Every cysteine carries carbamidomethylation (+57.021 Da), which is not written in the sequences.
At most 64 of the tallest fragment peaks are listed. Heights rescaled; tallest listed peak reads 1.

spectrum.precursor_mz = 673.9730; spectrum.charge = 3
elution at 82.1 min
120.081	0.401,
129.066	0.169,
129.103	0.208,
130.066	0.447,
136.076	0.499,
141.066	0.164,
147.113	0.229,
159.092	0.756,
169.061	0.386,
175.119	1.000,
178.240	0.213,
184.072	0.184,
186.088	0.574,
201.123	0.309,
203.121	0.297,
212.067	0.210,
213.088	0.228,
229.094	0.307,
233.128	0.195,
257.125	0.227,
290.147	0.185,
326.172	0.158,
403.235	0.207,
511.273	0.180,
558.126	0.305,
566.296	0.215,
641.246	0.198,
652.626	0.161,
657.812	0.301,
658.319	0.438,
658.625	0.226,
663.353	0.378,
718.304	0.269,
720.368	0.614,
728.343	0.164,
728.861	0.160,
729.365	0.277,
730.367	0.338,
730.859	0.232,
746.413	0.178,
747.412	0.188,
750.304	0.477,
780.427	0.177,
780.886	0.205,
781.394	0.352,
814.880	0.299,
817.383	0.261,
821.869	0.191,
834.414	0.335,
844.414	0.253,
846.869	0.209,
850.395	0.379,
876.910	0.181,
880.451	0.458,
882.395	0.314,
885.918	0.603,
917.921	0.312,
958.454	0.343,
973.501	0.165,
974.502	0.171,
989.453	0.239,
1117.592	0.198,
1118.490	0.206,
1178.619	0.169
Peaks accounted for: nothing assigned
Rank 1: no peptide assigned

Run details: This one is from Moorella thermoacetica ATCC 39073. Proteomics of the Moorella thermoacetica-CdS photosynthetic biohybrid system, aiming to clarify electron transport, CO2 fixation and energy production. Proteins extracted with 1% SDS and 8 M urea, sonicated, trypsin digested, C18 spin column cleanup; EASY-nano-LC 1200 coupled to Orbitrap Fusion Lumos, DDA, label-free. Sample details: strain: ATCC 39073. Digestion enzyme: trypsin. Setup: Orbitrap Fusion Lumos, HCD.